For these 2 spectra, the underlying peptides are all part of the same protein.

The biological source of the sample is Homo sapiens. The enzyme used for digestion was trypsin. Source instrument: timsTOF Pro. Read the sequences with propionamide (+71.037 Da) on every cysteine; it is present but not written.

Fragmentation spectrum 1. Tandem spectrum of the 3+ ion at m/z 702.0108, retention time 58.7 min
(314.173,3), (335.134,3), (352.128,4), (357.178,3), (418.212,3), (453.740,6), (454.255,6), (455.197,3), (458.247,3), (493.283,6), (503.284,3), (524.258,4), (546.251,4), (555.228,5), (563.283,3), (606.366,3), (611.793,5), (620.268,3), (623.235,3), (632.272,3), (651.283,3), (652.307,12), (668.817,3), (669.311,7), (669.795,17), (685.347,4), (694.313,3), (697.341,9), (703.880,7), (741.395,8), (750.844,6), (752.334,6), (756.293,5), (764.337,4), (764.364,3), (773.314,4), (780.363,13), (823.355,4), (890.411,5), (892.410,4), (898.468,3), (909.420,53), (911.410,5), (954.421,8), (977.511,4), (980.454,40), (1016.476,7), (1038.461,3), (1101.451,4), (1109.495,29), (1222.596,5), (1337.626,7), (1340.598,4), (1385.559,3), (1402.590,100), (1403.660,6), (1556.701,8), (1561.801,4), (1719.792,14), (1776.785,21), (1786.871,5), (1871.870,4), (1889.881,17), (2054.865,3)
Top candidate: TLLGYGYNLEAPDQDHAAR
Match confidence: confident
Ion assignments: 909.420: y8, 980.454: y9, 1109.495: y10, 1776.785: y16, 1889.881: y17, 1719.792: y15, 697.341: y6, 1556.701: y14, 454.255: y4, 1222.596: y11, 611.793: y11^2, 546.251: y10-H2O^2, 1871.870: y17-H2O, 977.511: b9-H2O, 335.134: int GYN, 357.178: int NLE, 314.173: int LEA, 668.817: y12^2

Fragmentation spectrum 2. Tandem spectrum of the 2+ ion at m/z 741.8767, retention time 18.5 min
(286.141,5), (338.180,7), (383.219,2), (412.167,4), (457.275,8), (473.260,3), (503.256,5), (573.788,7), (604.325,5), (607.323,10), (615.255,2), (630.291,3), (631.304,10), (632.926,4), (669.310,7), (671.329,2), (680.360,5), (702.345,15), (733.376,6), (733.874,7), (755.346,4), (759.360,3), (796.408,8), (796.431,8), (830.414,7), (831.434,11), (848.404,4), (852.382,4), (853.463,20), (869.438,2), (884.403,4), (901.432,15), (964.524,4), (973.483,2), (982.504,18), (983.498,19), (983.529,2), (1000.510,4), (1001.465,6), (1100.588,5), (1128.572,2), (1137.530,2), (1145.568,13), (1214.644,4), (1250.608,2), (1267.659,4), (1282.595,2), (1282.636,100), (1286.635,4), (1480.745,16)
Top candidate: TVHYEGGAVSVHAR
Match confidence: confident
Ion assignments: 1282.636: y12, 853.463: y9, 983.498: y10+i, 982.504: y10, 1145.568: y11, 796.431: y8, 733.874: precursor-NH3^2+i, 338.180: b3, 669.310: b6-H2O, 1001.465: b10, 733.376: precursor-NH3^2, 630.291: b5, 383.219: y3

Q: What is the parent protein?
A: Ryanodine receptor 2 (RYR2, Q92736).